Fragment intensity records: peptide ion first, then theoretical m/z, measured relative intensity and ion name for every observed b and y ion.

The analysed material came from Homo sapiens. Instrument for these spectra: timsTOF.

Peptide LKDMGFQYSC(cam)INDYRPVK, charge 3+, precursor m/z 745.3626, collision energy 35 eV
mz 242.1863; h 0.412; assignment b2,
mz 331.7029; h 0.712; assignment y5++,
mz 343.2340; h 0.221; assignment y3,
mz 357.2133; h 0.491; assignment b3,
mz 446.2378; h 0.425; assignment y7++,
mz 488.2537; h 0.381; assignment b4,
mz 499.3351; h 0.230; assignment y4,
mz 502.7798; h 0.788; assignment y8++,
mz 545.2752; h 0.305; assignment b5,
mz 615.7678; h 0.792; assignment b10++,
mz 626.3112; h 0.451; assignment y10++,
mz 662.3984; h 0.814; assignment y5,
mz 672.3098; h 0.442; assignment b11++,
mz 692.3436; h 0.442; assignment b6,
mz 707.8428; h 0.531; assignment y11++,
mz 771.8721; h 0.500; assignment y12++,
mz 777.4254; h 0.252; assignment y6,
mz 820.4022; h 0.279; assignment b7,
mz 845.4063; h 0.323; assignment y13++,
mz 873.9171; h 0.283; assignment y14++,
mz 891.4683; h 0.243; assignment y7,
mz 939.4373; h 0.584; assignment y15++,
mz 983.4655; h 0.407; assignment b8,
mz 996.9507; h 1.000; assignment y16++,
mz 1004.5524; h 0.345; assignment y8,
mz 1044.4875; h 0.230; assignment b17++,
mz 1060.9983; h 0.509; assignment y17++,
mz 1070.4976; h 0.239; assignment b9,
mz 1164.5830; h 0.230; assignment y9,
mz 1230.5282; h 0.434; assignment b10,
mz 1251.6150; h 0.394; assignment y10,
mz 1414.6783; h 0.270; assignment y11,
mz 1542.7369; h 0.354; assignment y12

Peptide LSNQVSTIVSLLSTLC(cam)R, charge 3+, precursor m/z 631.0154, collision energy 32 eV
mz 335.1496; h 0.745; assignment y2,
mz 448.2337; h 0.503; assignment y3,
mz 549.2814; h 0.546; assignment y4,
mz 636.3134; h 0.466; assignment y5,
mz 730.3730; h 0.311; assignment b7,
mz 749.3975; h 0.373; assignment y6,
mz 843.4570; h 0.484; assignment b8,
mz 862.4815; h 0.397; assignment y7,
mz 942.5255; h 0.428; assignment b9,
mz 949.5135; h 1.000; assignment y8

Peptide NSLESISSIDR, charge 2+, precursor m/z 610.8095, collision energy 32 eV
mz 290.1459; h 0.327; assignment y2,
mz 315.1663; h 0.389; assignment b3,
mz 403.2299; h 0.220; assignment y3,
mz 444.2089; h 0.163; assignment b4,
mz 490.2620; h 0.366; assignment y4,
mz 531.2409; h 0.188; assignment b5,
mz 577.2940; h 0.233; assignment y5,
mz 644.3250; h 0.200; assignment b6,
mz 690.3781; h 0.225; assignment y6,
mz 777.4101; h 0.270; assignment y7,
mz 818.3890; h 0.097; assignment b8,
mz 906.4527; h 1.000; assignment y8,
mz 931.4731; h 0.218; assignment b9,
mz 1019.5367; h 0.218; assignment y9,
mz 1106.5688; h 0.126; assignment y10

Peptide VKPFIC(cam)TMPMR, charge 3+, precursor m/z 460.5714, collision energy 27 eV
mz 306.1594; h 0.740; assignment y2,
mz 373.2069; h 0.613; assignment b6++,
mz 398.1692; h 0.441; assignment y6++,
mz 403.2122; h 1.000; assignment y3,
mz 472.2918; h 0.333; assignment b4,
mz 489.2510; h 0.461; assignment b8++,
mz 534.2527; h 0.740; assignment y4,
mz 576.7718; h 0.520; assignment y9++,
mz 585.3759; h 0.294; assignment b5,
mz 635.3004; h 0.461; assignment y5,
mz 640.8193; h 0.402; assignment y10++,
mz 745.4066; h 0.471; assignment b6,
mz 795.3310; h 0.304; assignment y6,
mz 846.4542; h 0.265; assignment b7,
mz 908.4151; h 0.490; assignment y7,
mz 1055.4835; h 0.240; assignment y8

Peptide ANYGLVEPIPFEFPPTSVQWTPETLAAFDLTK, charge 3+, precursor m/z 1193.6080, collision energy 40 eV
mz 406.1721; h 0.688; assignment b4,
mz 476.2715; h 0.541; assignment y4,
mz 519.2562; h 0.639; assignment b5,
mz 603.3243; h 0.754; assignment y11++,
mz 618.3246; h 0.344; assignment b6,
mz 747.3672; h 0.787; assignment b7,
mz 765.4141; h 0.549; assignment y7,
mz 810.9171; h 0.705; assignment y14++,
mz 878.4982; h 0.369; assignment y8,
mz 957.5040; h 0.508; assignment b9,
mz 1051.5438; h 0.582; assignment y19++,
mz 1125.0781; h 0.434; assignment y20++,
mz 1189.5994; h 0.853; assignment y21++,
mz 1201.6252; h 0.549; assignment b11,
mz 1205.6412; h 0.582; assignment y11,
mz 1263.1335; h 1.000; assignment y22++,
mz 1306.6890; h 0.287; assignment y12,
mz 1311.6599; h 0.500; assignment y23++,
mz 1330.6677; h 0.271; assignment b12,
mz 1416.7284; h 0.754; assignment y25++,
mz 1477.7362; h 0.279; assignment b13,
mz 1481.2496; h 0.508; assignment y26++,
mz 1492.7682; h 0.418; assignment y13,
mz 1620.8268; h 0.746; assignment y14

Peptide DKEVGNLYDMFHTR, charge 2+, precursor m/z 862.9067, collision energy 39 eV
mz 276.1666; h 1.000; assignment y2,
mz 373.1718; h 0.679; assignment b3,
mz 413.2256; h 0.706; assignment y3,
mz 472.2402; h 0.652; assignment b4,
mz 529.2617; h 0.384; assignment b5,
mz 560.2939; h 0.375; assignment y4,
mz 643.3046; h 0.295; assignment b6,
mz 691.3345; h 0.438; assignment y5,
mz 756.3887; h 0.500; assignment b7,
mz 806.3614; h 0.491; assignment y6,
mz 969.4247; h 0.956; assignment y7,
mz 1034.4789; h 0.205; assignment b9,
mz 1082.5088; h 0.562; assignment y8,
mz 1165.5194; h 0.438; assignment b10,
mz 1196.5518; h 0.500; assignment y9,
mz 1253.5731; h 0.741; assignment y10,
mz 1352.6416; h 0.518; assignment y11

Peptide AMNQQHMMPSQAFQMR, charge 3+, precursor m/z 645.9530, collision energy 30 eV
mz 355.6556; h 0.913; assignment b6++,
mz 421.1758; h 0.633; assignment b7++,
mz 434.2107; h 0.453; assignment y7++,
mz 434.2180; h 0.484; assignment y3,
mz 445.1864; h 0.261; assignment b4,
mz 482.7371; h 0.975; assignment y8++,
mz 486.6960; h 0.671; assignment b8++,
mz 535.2224; h 0.578; assignment b9++,
mz 548.2573; h 0.714; assignment y9++,
mz 573.2449; h 0.360; assignment b5,
mz 581.2864; h 0.975; assignment y4,
mz 642.7678; h 0.751; assignment b11++,
mz 652.3235; h 0.727; assignment y5,
mz 678.2863; h 0.677; assignment b12++,
mz 682.3070; h 0.404; assignment y11++,
mz 710.3039; h 0.298; assignment b6,
mz 751.8205; h 0.211; assignment b13++,
mz 780.3821; h 0.385; assignment y6,
mz 810.3656; h 0.522; assignment y13++,
mz 815.8498; h 0.366; assignment b14++,
mz 841.3444; h 0.708; assignment b7,
mz 867.3871; h 1.000; assignment y14++,
mz 867.4141; h 0.671; assignment y7,
mz 932.9073; h 0.286; assignment y15++,
mz 964.4669; h 0.988; assignment y8,
mz 972.3848; h 0.665; assignment b8,
mz 1095.5074; h 0.261; assignment y9

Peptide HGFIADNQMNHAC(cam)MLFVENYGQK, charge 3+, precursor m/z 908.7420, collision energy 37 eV
mz 641.3042; h 0.379; assignment b6,
mz 668.7962; h 0.515; assignment b12++,
mz 738.3417; h 0.583; assignment y6,
mz 944.4080; h 0.864; assignment b16++,
mz 984.4785; h 0.205; assignment y8,
mz 993.9422; h 1.000; assignment b17++,
mz 1128.4891; h 0.455; assignment b10,
mz 1228.6030; h 0.470; assignment y10

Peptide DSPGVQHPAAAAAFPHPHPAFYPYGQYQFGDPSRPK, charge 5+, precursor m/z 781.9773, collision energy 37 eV
mz 378.7036; h 0.533; assignment y7++,
mz 452.2378; h 0.574; assignment y8++,
mz 584.2675; h 0.574; assignment b6,
mz 584.3515; h 0.877; assignment y5,
mz 597.7988; h 0.434; assignment y10++,
mz 690.3387; h 1.000; assignment y12++,
mz 699.3784; h 0.541; assignment y6,
mz 756.3999; h 0.549; assignment y7,
mz 820.3968; h 0.434; assignment y14++,
mz 903.4683; h 0.410; assignment y8,
mz 943.4583; h 0.647; assignment b19++,
mz 1031.4905; h 0.524; assignment b11,
mz 1031.5269; h 0.647; assignment y9,
mz 1059.5076; h 0.451; assignment y18++,
mz 1173.5647; h 0.320; assignment b13,
mz 1176.5635; h 0.721; assignment y20++,
mz 1194.5902; h 0.517; assignment y10,
mz 1293.6193; h 0.508; assignment y22++,
mz 1379.6703; h 0.475; assignment y12,
mz 1544.7463; h 0.287; assignment y28++

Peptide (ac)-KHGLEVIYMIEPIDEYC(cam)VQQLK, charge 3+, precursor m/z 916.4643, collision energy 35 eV
mz 388.2554; h 0.586; assignment y3,
mz 478.2773; h 0.586; assignment b4,
mz 491.7715; h 0.591; assignment b8++,
mz 516.3140; h 0.312; assignment y4,
mz 557.2917; h 0.527; assignment b9++,
mz 613.8337; h 1.000; assignment b10++,
mz 615.3824; h 0.317; assignment y5,
mz 678.3550; h 0.473; assignment b11++,
mz 696.8450; h 0.473; assignment y11++,
mz 706.3882; h 0.323; assignment b6,
mz 761.3663; h 0.925; assignment y12++,
mz 775.4131; h 0.414; assignment y6,
mz 817.9084; h 0.242; assignment y13++,
mz 819.4723; h 0.333; assignment b7,
mz 840.9369; h 0.785; assignment b14++,
mz 883.4286; h 0.446; assignment y14++,
mz 905.4582; h 0.290; assignment b15++,
mz 938.4764; h 0.333; assignment y7,
mz 982.5356; h 0.650; assignment b8,
mz 1067.5190; h 0.247; assignment y8,
mz 1113.5762; h 0.258; assignment b9,
mz 1116.5394; h 0.333; assignment b18++,
mz 1182.5459; h 0.312; assignment y9,
mz 1220.6106; h 0.419; assignment y20++,
mz 1226.6602; h 0.188; assignment b10,
mz 1295.6300; h 0.301; assignment y10,
mz 1355.7028; h 0.247; assignment b11,
mz 1392.6827; h 0.285; assignment y11

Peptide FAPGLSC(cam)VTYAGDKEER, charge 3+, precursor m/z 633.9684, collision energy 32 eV
mz 304.1616; h 0.416; assignment y2,
mz 402.6960; h 1.000; assignment y7++,
mz 433.2041; h 0.284; assignment y3,
mz 484.2276; h 0.553; assignment y8++,
mz 486.2711; h 0.335; assignment b5,
mz 561.2991; h 0.498; assignment y4,
mz 584.2856; h 0.492; assignment y10++,
mz 664.3010; h 0.559; assignment y11++,
mz 676.3260; h 0.289; assignment y5,
mz 707.8170; h 0.726; assignment y12++,
mz 733.3338; h 0.112; assignment b7,
mz 733.3475; h 0.563; assignment y6,
mz 734.3505; h 0.472; assignment b14++,
mz 764.3590; h 0.320; assignment y13++,
mz 792.8698; h 0.528; assignment y14++,
mz 804.3846; h 0.198; assignment y7,
mz 832.4022; h 0.096; assignment b8,
mz 841.3961; h 0.604; assignment y15++,
mz 863.3931; h 0.228; assignment b16++,
mz 967.4479; h 0.234; assignment y8,
mz 1068.4956; h 0.330; assignment y9,
mz 1167.5503; h 0.127; assignment b11,
mz 1167.5641; h 0.228; assignment y10

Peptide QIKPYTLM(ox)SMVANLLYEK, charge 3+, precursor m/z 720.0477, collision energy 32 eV
mz 422.7500; h 0.562; assignment b7++,
mz 439.2187; h 0.262; assignment y3,
mz 496.2677; h 0.406; assignment b8++,
mz 539.7837; h 0.638; assignment b9++,
mz 552.3028; h 0.250; assignment y4,
mz 584.3076; h 0.575; assignment y10++,
mz 605.3040; h 0.544; assignment b10++,
mz 630.3610; h 0.569; assignment b5,
mz 654.8381; h 0.219; assignment b11++,
mz 657.8253; h 0.431; assignment y11++,
mz 665.3868; h 0.275; assignment y5,
mz 690.3567; h 0.638; assignment b12++,
mz 714.3673; h 0.275; assignment y12++,
mz 731.4086; h 0.288; assignment b6,
mz 747.3782; h 0.275; assignment b13++,
mz 764.8911; h 0.663; assignment y13++,
mz 779.4298; h 0.900; assignment y6,
mz 803.9202; h 0.906; assignment b14++,
mz 844.4927; h 0.325; assignment b7,
mz 850.4669; h 1.000; assignment y7,
mz 860.4622; h 0.238; assignment b15++,
mz 894.9492; h 0.581; assignment y15++,
mz 949.5353; h 0.931; assignment y8,
mz 958.9966; h 0.975; assignment y16++,
mz 991.5281; h 0.244; assignment b8,
mz 1080.5758; h 0.638; assignment y9,
mz 1167.6078; h 0.744; assignment y10,
mz 1209.6006; h 0.244; assignment b10,
mz 1314.6432; h 0.262; assignment y11